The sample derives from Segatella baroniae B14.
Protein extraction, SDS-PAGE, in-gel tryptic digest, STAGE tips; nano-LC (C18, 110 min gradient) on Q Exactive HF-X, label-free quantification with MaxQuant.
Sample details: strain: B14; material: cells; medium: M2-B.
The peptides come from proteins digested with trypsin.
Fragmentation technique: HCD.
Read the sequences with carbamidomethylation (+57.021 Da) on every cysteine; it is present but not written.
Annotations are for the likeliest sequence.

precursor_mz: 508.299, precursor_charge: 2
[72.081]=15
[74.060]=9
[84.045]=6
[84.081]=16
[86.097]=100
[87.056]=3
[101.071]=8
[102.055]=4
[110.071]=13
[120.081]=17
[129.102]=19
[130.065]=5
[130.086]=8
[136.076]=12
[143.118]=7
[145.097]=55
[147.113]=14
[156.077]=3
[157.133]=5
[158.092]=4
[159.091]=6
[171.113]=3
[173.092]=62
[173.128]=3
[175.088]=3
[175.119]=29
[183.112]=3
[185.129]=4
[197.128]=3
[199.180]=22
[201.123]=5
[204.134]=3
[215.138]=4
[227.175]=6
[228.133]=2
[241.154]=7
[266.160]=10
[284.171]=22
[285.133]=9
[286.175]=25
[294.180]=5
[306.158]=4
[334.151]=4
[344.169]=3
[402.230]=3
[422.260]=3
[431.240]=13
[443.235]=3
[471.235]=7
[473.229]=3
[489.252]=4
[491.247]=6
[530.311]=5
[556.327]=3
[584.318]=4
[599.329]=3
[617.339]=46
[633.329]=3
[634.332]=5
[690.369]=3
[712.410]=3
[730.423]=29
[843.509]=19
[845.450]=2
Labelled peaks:
72.081 → imm. V
74.060 → a1
84.081 → imm. K-17
86.097 → imm. L/I
110.071 → imm. H
120.081 → imm. F
129.102 → y1-18
130.086 → y1-17
145.097 → a2
147.113 → y1
157.133 → int(AL-28)
173.092 → b2
173.128 → int(IS-28)
183.112 → int(IS-18)
185.129 → int(AL)
199.180 → int(LI-28)
201.123 → int(IS)
227.175 → int(LI)
266.160 → y2-18
284.171 → y2
285.133 → int(FH)
286.175 → b3
422.260 → y7^2
431.240 → y3
471.235 → int(SVFH)
530.311 → y4
599.329 → y5-18
617.339 → y5
712.410 → y6-18
730.423 → y6
843.509 → y7
Ranking:
- TALISVFHK (confidence 99%)
Modifications: none
Chemical formula: C48H78N12O12
Calculated monoisotopic mass: 1014.5862 Da
Explained intensity: 77%
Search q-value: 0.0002
Protein match: Phosphoribosylaminoimidazolecarboxamide formyltransferase/IMP cyclohydrolase (purH_1, D8DZZ6)
Residues: 9-17
Species: Segatella baroniae
Measured neutral mass: 1014.583 Da
Stretches of unproven order: T1-A2